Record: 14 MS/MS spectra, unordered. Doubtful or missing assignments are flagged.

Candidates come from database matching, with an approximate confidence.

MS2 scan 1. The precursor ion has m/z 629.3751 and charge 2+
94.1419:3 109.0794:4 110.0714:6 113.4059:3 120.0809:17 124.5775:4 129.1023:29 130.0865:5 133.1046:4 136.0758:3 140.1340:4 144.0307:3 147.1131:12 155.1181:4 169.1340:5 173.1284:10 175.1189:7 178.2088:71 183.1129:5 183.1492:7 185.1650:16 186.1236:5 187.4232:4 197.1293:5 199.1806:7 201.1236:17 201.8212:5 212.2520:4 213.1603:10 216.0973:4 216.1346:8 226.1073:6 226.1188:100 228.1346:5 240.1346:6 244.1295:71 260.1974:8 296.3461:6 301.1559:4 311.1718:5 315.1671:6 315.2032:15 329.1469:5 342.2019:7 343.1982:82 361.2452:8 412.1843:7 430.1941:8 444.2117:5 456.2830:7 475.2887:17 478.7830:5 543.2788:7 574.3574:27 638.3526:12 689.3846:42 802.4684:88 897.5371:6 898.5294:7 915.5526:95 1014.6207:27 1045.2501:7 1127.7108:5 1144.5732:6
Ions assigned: y1+ +K at 147.1131, y2+ +L at 260.1974, y3+ +T at 361.2452, y4+ +N at 475.2887, y5+ +V at 574.3574, y6+ +D at 689.3846, y7+ +L at 802.4684, y8+ +I at 915.5526, y9+ +V at 1014.6207, y10+ +L at 1127.7108, b3+ +(+42.01)-SLV at 342.2019, y1-H2O+ at 129.1023, y1-NH3+ at 130.0865, y8-H2O+ at 897.5371, y8-NH3+ at 898.5294, VNT internal at 315.1671, DVN internal at 329.1469, DVNT internal at 430.1941
Shortlist:
- (+42.01)-SLVILDVNTLK as its M+1 isotope | high
Modified residues: acetylation on the N-terminus
Monoisotopic mass: 1255.7388 Da
Share of listed intensity explained: 40%
Cleavages seen: 10 of 10
Measured neutral mass: 1256.736 Da (M+1 peak)
Residues the ladder does not order: none

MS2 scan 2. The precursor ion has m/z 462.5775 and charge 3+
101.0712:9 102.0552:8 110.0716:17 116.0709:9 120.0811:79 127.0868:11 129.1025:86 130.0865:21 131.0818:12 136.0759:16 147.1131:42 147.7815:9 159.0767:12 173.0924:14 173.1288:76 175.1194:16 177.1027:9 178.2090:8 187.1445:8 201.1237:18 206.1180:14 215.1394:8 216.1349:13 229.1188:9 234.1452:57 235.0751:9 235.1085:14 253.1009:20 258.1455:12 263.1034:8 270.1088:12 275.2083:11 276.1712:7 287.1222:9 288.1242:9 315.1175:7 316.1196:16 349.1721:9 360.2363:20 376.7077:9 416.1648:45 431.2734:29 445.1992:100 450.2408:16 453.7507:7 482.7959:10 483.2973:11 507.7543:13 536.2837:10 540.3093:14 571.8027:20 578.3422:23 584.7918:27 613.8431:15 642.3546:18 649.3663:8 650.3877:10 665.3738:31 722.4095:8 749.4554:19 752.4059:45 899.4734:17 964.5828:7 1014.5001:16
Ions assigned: y1+ +R at 175.1194, y3+ +GK at 360.2363, y4+ +A at 431.2734, y5+ +F at 578.3422, y6+ +S at 665.3738, y7+ +S at 752.4059, y7++ at 376.7077, y8+ +F at 899.4734, y8++ at 450.2408, y9+ +D at 1014.5001, y9++ at 507.7543, y10++ +K at 571.8027, a1+ at 116.0709, a2+ at 215.1394, Imm-F at 120.0811
Shortlist:
- (+42.01)-TVKDFSSFAGKR as its M+1 isotope | high
Modified residues: acetylation on the N-terminus
Monoisotopic mass: 1383.7147 Da
Share of listed intensity explained: 28%
Cleavages seen: 9 of 11
Measured neutral mass: 1384.711 Da (M+1 peak)
Residues the ladder does not order: T1-V2, G10-K11

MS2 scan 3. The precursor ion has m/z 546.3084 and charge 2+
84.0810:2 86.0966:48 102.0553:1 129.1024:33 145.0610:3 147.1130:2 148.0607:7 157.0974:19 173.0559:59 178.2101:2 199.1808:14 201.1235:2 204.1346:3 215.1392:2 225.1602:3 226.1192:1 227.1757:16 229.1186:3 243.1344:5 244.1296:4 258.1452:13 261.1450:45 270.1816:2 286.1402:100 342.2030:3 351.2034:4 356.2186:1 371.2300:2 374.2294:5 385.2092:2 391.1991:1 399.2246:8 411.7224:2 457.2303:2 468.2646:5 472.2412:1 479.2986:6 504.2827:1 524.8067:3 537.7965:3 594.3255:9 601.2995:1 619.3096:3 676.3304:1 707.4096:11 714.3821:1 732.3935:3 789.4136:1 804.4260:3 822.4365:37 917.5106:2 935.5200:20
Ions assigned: y1+ +K at 147.1130, y2+ +G at 204.1346, y3+ +F at 351.2034, y4+ +K at 479.2986, y5+ +D at 594.3255, y6+ +I at 707.4096, y7+ +D at 822.4365, y7++ at 411.7224, y8+ +I at 935.5200, y8++ at 468.2646, y1-H2O+ at 129.1024, y7-H2O+ at 804.4260, y8-H2O+ at 917.5106, a3+ at 356.2186, IDI internal at 342.2030, DKF internal at 391.1991, IDID internal at 457.2303, DIDK internal at 472.2412, IDKF internal at 504.2827, Imm-K-NH3 at 84.0810, Imm-L/I at 86.0966
Shortlist:
- (+42.01)-IIDIDKFGK as its M+1 isotope | fairly high
Modified residues: acetylation on the N-terminus
Monoisotopic mass: 1089.6070 Da
Share of listed intensity explained: 37%
Cleavages seen: 8 of 8
Measured neutral mass: 1090.602 Da (M+1 peak)
Residues the ladder does not order: none

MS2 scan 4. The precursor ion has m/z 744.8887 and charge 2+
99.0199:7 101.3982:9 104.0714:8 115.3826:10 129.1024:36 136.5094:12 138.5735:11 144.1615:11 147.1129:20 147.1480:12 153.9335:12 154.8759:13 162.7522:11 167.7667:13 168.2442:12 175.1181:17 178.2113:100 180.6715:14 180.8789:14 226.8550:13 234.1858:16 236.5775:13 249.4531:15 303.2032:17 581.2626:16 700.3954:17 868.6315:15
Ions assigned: no ion series assigned
Shortlist: none found
Measured neutral mass: 1487.763 Da

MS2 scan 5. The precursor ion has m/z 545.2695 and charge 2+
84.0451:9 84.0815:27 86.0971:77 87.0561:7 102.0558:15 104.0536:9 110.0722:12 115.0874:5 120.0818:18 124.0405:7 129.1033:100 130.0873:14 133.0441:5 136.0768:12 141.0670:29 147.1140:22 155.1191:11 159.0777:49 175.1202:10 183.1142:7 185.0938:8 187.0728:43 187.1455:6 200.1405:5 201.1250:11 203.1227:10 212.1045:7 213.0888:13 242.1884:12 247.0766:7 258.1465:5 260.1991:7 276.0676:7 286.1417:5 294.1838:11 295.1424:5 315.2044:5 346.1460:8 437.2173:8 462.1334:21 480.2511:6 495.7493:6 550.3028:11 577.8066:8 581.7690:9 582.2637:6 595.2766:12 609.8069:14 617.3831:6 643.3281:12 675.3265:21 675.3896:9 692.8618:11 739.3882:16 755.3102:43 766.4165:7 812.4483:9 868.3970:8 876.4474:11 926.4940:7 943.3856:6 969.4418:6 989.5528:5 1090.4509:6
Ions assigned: no ion series assigned
Shortlist: no peptide assigned
Measured neutral mass: 1088.524 Da

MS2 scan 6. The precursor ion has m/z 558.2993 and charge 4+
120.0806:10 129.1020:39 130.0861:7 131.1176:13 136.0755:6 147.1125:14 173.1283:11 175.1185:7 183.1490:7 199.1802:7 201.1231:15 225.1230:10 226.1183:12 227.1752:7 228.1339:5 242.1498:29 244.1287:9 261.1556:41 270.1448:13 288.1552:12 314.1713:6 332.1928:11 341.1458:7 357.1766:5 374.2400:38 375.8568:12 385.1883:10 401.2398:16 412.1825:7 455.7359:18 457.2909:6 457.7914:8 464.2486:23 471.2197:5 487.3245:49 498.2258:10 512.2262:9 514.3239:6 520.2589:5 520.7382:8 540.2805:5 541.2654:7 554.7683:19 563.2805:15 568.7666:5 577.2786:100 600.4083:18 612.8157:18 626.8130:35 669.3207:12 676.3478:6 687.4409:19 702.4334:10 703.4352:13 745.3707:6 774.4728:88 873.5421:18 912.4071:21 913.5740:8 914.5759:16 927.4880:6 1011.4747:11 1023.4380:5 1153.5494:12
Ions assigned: no ion series assigned
Shortlist: unassigned
Measured neutral mass: 2229.168 Da

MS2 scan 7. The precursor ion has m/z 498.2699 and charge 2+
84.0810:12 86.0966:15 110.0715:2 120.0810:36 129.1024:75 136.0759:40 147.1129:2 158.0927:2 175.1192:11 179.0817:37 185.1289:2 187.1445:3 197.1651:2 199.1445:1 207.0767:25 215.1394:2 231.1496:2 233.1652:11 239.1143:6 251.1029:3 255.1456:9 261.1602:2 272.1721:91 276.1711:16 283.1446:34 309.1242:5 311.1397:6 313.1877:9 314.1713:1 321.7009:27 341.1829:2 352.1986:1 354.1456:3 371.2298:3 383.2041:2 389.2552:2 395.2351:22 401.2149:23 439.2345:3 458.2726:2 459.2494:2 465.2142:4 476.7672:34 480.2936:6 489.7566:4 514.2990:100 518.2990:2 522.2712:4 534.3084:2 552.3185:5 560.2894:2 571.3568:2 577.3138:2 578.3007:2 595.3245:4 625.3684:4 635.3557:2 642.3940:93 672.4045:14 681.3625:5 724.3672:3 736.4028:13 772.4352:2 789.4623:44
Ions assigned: y1+ +R at 175.1192, y2+ +P at 272.1721, y3+ +E at 401.2149, y4+ +I at 514.2990, y5+ +K at 642.3940, y5++ at 321.7009, y6+ +F at 789.4623, y6++ at 395.2351, y1-NH3+ at 158.0927, y2-NH3+ at 255.1456, y3-H2O+ at 383.2041, y5-NH3+ at 625.3684, y5-NH3++ at 313.1877, y6-NH3+ at 772.4352, FK internal at 276.1711, KIE internal at 371.2298, FKI internal at 389.2552, FKIE internal at 518.2990, Imm-K-NH3 at 84.0810, Imm-L/I at 86.0966, Imm-F at 120.0810, Imm-Y at 136.0759
Shortlist:
- (+42.01)-YFKIEPR as its M+1 isotope | fairly high
Modified residues: acetylation on the N-terminus
Monoisotopic mass: 993.5284 Da
Share of listed intensity explained: 62%
Cleavages seen: 6 of 6
Measured neutral mass: 994.525 Da (M+1 peak)
Residues the ladder does not order: none

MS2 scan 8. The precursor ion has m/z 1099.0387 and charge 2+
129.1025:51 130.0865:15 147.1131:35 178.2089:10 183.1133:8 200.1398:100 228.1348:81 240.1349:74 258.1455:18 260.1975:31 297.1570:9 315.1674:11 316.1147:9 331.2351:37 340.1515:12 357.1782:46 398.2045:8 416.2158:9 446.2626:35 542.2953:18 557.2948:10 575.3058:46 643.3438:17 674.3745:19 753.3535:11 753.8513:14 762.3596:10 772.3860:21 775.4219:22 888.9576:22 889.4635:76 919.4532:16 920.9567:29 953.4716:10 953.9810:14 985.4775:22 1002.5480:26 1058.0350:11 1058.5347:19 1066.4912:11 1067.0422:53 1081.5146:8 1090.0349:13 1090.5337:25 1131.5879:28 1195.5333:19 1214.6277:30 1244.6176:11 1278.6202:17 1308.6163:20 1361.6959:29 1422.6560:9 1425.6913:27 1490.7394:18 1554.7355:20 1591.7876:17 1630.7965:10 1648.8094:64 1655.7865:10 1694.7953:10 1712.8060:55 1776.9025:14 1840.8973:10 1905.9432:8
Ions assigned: y1+ +K at 147.1131, y2+ +I at 260.1975, y3+ +A at 331.2351, y4+ +D at 446.2626, y5+ +E at 575.3058, y6+ +V at 674.3745, y7+ +T at 775.4219, y8+ +N at 889.4635, y9+ +I at 1002.5480, y10+ +E at 1131.5879, y11+ +M(+15.99) at 1278.6202, y12+ +F at 1425.6913, y13+ +E at 1554.7355, y14+ +T at 1655.7865, y15+ +G at 1712.8060, y16+ +K at 1840.8973, y16++ at 920.9567, y17++ +E at 985.4775, b2+ +NI at 228.1348, b3+ +E at 357.1782, b5+ +KG at 542.2953, b6+ +T at 643.3438, b7+ +E at 772.3860, b8+ +F at 919.4532, b9+ +M(+15.99) at 1066.4912, b10+ +E at 1195.5333, b11+ +I at 1308.6163, b12+ +N at 1422.6560, b13++ +T at 762.3596, y1-H2O+ at 129.1025, y1-NH3+ at 130.0865, y5-H2O+ at 557.2948, y11-CH4SO+ at 1214.6277, y12-CH4SO+ at 1361.6959, y13-CH4SO+ at 1490.7394, y14-CH4SO+ at 1591.7876, y15-CH4SO+ at 1648.8094, y15-H2O+ at 1694.7953, y16-CH4SO+ at 1776.9025, y16-CH4SO++ at 888.9576, y17-CH4SO+ at 1905.9432, y17-CH4SO++ at 953.4716, b3-NH3+ at 340.1515, b11-CH4SO+ at 1244.6176, b13-H2O++ at 753.3535, b13-NH3++ at 753.8513, a2+ at 200.1398, prec-CH4SO++ at 1067.0422, prec-H2O++ at 1090.0349, prec-NH3++ at 1090.5337, EK-H2O internal at 240.1349, EK internal at 258.1455, EKG-H2O internal at 297.1570, EKG internal at 315.1674, EDA internal at 316.1147, EKGT internal at 416.2158, y17-CH4SO++ M+1 at 953.9810
Shortlist:
- NIEKGTEFM(+15.99)EINTVEDAIK | high
Modified residues: oxidation on M9
Monoisotopic mass: 2196.0620 Da
Share of listed intensity explained: 95%
Cleavages seen: 17 of 18
Measured neutral mass: 2196.063 Da
Residues the ladder does not order: N1-I2

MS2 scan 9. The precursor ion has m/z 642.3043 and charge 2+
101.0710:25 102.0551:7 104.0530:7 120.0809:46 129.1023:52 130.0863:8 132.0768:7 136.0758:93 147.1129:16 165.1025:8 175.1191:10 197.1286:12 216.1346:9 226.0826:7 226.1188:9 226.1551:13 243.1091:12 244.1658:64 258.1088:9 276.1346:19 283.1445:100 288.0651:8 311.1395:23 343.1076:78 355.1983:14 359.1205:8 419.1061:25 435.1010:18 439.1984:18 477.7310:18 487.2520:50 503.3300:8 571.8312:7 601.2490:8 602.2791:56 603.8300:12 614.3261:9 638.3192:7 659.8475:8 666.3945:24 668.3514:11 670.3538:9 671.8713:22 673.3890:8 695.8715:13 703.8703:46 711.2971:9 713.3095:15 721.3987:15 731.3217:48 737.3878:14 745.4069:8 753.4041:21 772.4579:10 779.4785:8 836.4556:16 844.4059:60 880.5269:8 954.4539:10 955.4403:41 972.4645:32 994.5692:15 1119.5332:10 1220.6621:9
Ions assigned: y1+ +K at 147.1129, y2+ +P at 244.1658, y4+ +NE at 487.2520, y5+ +N(+0.98) at 602.2791, y6+ +E at 731.3217, y7+ +L at 844.4059, y8+ +Q at 972.4645, y9+ +F at 1119.5332, b2+ +YF at 311.1395, b3+ +Q at 439.1984, y1-H2O+ at 129.1023, y1-NH3+ at 130.0863, y2-H2O+ at 226.1551, y3-H2O+ at 355.1983, y6-H2O+ at 713.3095, y8-H2O+ at 954.4539, y8-NH3+ at 955.4403, y8-H2O++ at 477.7310, a2+ at 283.1445, FQ internal at 276.1346, EN(+0.98)N internal at 359.1205, Imm-Q at 101.0710, Imm-E at 102.0551, Imm-F at 120.0809, Imm-Y at 136.0758
Shortlist:
- YFQLEN(+0.98)NEPK as its M+1 isotope | fairly high
- YFQLENN(+0.98)EPK as its M+1 isotope | very low
Modified residues: deamidation on N6
Monoisotopic mass: 1281.5877 Da
Share of listed intensity explained: 61%
Cleavages seen: 8 of 9
Measured neutral mass: 1282.594 Da (M+1 peak)
Residues the ladder does not order: N7-E8

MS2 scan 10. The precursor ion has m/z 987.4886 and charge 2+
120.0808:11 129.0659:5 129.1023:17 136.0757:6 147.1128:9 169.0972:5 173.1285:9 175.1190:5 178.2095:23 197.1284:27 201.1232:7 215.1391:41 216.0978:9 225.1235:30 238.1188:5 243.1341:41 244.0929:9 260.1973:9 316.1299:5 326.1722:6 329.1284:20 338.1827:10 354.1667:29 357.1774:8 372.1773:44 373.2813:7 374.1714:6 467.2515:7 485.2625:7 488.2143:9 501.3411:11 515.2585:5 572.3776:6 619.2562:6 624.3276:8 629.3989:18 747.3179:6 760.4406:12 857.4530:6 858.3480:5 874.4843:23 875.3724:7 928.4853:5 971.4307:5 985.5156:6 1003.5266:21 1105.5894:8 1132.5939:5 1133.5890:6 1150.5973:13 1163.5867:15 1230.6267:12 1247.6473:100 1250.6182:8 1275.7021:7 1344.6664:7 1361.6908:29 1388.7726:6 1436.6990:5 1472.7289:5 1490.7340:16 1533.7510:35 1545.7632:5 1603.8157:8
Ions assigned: y1+ +K at 147.1128, y2+ +L at 260.1973, y3+ +L at 373.2813, y4+ +Q at 501.3411, y5+ +A at 572.3776, y6+ +G at 629.3989, y7+ +M at 760.4406, y8+ +N at 874.4843, y9+ +E at 1003.5266, y10+ +F at 1150.5973, b2+ +(-18.01)-EI at 225.1235, b3+ +E at 354.1667, b4+ +L at 467.2515, b8+ at 971.4307, y1-H2O+ at 129.1023, y8-NH3+ at 857.4530, y9-H2O+ at 985.5156, y10-H2O+ at 1132.5939, a2+ at 197.1284, a3+ at 326.1722, ELE internal at 372.1773, IELE internal at 485.2625, Imm-F at 120.0808, y10-H2O+ M+1 at 1133.5890
Shortlist:
- (-18.01)-EIELEN(+0.98)P(+15.99)FENMGAQLLK | fairly high
Modified residues: cyclisation to pyroglutamate on the N-terminus, deamidation on N6 and oxidation on P7
Monoisotopic mass: 1972.9452 Da
Share of listed intensity explained: 38%
Cleavages seen: 13 of 16
Measured neutral mass: 1972.963 Da
Residues the ladder does not order: E1-I2, E5-P7

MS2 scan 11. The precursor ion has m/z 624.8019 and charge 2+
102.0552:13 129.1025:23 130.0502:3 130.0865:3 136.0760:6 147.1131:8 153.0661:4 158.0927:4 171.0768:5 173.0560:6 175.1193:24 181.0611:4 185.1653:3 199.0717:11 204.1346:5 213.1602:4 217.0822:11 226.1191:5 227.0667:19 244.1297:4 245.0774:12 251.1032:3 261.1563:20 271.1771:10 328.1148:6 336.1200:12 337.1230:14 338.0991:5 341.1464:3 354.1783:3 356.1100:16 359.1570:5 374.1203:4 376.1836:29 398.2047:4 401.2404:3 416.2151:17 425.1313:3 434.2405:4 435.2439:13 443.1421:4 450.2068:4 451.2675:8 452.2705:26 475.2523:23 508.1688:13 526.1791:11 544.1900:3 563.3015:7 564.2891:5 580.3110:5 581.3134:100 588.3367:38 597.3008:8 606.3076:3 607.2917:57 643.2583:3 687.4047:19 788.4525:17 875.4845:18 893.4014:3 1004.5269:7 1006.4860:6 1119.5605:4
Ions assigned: y1+ +K at 147.1131, y2+ +N at 261.1563, y3+ +N(+0.98) at 376.1836, y4+ +V at 475.2523, y5+ +I at 588.3367, y9+ at 1004.5269, b2+ +(+42.01)-N(+0.98)S at 245.0774, y1-H2O+ at 129.1025, y1-NH3+ at 130.0865, y2-NH3+ at 244.1297, y3-NH3+ at 359.1570, b2-H2O+ at 227.0667, b6-H2O+ at 643.2583, a1+ at 130.0502, a2+ at 217.0822
Shortlist:
- (+42.01)-N(+0.98)SN(+0.98)STIIVN(+0.98)NK | fairly high
- (+42.01)-N(+0.98)SN(+0.98)TSIIVN(+0.98)NK | very low
Modified residues: acetylation on the N-terminus, deamidation on N1, deamidation on N3 and deamidation on N9
Monoisotopic mass: 1247.5881 Da
Share of listed intensity explained: 28%
Cleavages seen: 6 of 10
Measured neutral mass: 1247.589 Da
Residues the ladder does not order: N1-S2, N3-I6

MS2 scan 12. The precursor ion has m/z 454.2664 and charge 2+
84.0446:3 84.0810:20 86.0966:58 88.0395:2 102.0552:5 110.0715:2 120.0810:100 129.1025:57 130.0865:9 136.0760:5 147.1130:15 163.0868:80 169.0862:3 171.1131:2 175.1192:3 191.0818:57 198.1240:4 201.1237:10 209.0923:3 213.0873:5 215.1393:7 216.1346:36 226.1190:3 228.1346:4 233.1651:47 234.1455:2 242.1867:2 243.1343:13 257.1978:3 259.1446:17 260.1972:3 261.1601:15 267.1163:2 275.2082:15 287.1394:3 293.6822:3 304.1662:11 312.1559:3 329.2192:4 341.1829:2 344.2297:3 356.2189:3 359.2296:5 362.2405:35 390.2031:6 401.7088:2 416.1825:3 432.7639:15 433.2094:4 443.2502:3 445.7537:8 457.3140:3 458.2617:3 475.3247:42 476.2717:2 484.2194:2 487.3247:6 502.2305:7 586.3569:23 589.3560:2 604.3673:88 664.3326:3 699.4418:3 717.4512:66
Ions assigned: y1+ +K at 147.1130, y2+ +K at 275.2082, y3+ +S at 362.2405, y4+ +I at 475.3247, y5+ +E at 604.3673, y6+ +L at 717.4512, y6++ at 359.2296, y1-H2O+ at 129.1025, y1-NH3+ at 130.0865, y2-H2O+ at 257.1978, y3-H2O+ at 344.2297, y4-H2O+ at 457.3140, y5-H2O+ at 586.3569, y5-H2O++ at 293.6822, y6-H2O+ at 699.4418, SK-H2O internal at 198.1240, IS internal at 201.1237, LE-CO internal at 215.1393, SK internal at 216.1346, LE internal at 243.1343, ISK internal at 329.2192, LEI internal at 356.2189, LEIS internal at 443.2502, EISK internal at 458.2617, Imm-E-H2O at 84.0446, Imm-K-NH3 at 84.0810, Imm-L/I at 86.0966, Imm-E at 102.0552, Imm-F at 120.0810
Shortlist:
- (+42.01)-FLEISKK as its M+1 isotope | fairly high
Modified residues: acetylation on the N-terminus
Monoisotopic mass: 905.5222 Da
Share of listed intensity explained: 65%
Cleavages seen: 6 of 6
Measured neutral mass: 906.518 Da (M+1 peak)
Residues the ladder does not order: none

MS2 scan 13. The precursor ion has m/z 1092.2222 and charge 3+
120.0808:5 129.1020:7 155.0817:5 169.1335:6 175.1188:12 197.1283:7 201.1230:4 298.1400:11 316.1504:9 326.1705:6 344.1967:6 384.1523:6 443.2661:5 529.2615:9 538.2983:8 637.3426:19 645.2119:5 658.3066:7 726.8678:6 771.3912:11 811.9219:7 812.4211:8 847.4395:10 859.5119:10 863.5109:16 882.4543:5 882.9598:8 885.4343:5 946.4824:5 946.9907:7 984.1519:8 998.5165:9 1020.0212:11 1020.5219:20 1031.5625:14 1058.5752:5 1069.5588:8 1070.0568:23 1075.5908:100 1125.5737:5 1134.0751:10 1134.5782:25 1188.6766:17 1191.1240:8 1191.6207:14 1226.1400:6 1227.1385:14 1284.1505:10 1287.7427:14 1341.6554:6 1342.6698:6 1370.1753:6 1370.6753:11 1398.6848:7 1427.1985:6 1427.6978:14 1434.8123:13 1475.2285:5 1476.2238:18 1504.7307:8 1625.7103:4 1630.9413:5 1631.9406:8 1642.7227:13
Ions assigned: no ion series assigned
Shortlist: no confident match
Measured neutral mass: 3273.645 Da

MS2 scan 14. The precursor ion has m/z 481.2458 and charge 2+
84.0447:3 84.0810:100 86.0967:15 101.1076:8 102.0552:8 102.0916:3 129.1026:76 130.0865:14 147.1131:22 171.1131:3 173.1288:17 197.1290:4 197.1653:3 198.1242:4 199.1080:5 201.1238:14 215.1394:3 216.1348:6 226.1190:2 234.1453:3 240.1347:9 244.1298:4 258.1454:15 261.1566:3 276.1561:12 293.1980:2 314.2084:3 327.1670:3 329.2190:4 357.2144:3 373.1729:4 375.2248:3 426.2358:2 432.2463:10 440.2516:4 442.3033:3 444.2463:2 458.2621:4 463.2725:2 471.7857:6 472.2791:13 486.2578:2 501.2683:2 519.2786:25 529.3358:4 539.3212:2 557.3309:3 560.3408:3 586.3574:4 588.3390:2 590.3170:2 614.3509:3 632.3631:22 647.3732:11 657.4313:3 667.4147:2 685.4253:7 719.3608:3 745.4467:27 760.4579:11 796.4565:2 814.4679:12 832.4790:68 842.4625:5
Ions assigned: no ion series assigned
Shortlist: no reliable match
Measured neutral mass: 960.477 Da

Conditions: The analysed material came from Borreliella burgdorferi. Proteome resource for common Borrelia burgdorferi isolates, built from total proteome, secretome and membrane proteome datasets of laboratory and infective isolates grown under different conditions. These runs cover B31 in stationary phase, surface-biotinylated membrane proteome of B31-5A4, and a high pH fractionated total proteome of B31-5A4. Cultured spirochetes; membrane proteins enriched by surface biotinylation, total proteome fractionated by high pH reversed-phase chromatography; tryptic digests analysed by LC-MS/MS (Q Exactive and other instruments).